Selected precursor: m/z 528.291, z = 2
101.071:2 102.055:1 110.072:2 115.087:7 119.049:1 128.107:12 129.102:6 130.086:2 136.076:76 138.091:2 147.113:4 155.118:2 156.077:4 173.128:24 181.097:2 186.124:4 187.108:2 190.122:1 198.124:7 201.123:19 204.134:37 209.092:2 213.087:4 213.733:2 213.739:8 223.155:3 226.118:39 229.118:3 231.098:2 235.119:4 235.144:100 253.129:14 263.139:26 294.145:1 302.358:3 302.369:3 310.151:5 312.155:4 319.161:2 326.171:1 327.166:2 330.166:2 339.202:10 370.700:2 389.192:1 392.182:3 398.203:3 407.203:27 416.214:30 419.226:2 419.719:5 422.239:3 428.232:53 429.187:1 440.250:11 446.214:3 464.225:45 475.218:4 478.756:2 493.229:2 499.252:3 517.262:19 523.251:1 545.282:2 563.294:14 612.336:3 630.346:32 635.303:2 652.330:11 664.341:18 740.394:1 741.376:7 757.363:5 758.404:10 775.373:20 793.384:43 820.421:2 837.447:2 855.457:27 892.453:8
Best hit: VTPQITPDGK, probability 0.99
Mods: none
Chemical formula: C46H78N12O16
Calculated monoisotopic mass: 1054.5659 Da
Explained intensity: 38%
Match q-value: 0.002
Neutral mass: 1054.567 Da
Explained peaks:
- 147.113: y1
- 204.134: y2
- 319.161: y3
- 416.214: y4
- 517.262: y5
- 630.346: y6
- 758.404: y7
- 855.457: y8
- 428.232: y8++
- 478.756: y9++
- 201.123: b2
- 129.102: y1-H2O
- 130.086: y1-NH3
- 186.124: y2-H2O
- 187.108: y2-NH3
- 398.203: y4-H2O
- 499.252: y5-H2O
- 612.336: y6-H2O
- 740.394: y7-H2O
- 741.376: y7-NH3
- 370.700: y7-H2O++
- 837.447: y8-H2O
- 419.226: y8-H2O++
- 419.719: y8-NH3++
- 173.128: a2
- 327.166: TPQ internal
- 339.202: PQI internal
- 440.250: TPQI internal
- 652.330: PQITPD internal
- 101.071: immonium Q

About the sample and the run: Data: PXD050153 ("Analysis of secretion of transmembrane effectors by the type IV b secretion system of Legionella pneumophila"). Sample from Legionella pneumophila. Enzyme used for proteolysis: trypsin. Fragmentation was carried out by HCD, with Q Exactive as the instrument.